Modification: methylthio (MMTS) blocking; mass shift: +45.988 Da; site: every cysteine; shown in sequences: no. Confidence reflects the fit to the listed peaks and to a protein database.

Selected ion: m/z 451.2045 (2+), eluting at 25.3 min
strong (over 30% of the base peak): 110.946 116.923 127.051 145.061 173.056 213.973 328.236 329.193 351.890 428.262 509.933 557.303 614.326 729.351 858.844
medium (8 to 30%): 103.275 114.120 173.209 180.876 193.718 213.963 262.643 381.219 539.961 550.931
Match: GDDGEVGPR, 0.99
Elemental formula: C35H56N12O16; Precursor error: +0.8 ppm; Matched intensity: 38%; Protein match: Collagen alpha-1(V) chain (Col5a1, O88207); Position in protein: 664-672; Taxon: Mus musculus; Measured neutral mass: 900.394 Da
Annotation: 145.061 [a2], 173.056 [b2], 329.193 [y3], 428.262 [y4], 557.303 [y5], 614.326 [y6], 729.351 [y7]

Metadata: Organism of origin: Mus musculus. Enzyme used for proteolysis: trypsin. Instrument of acquisition: Q Exactive HF-X.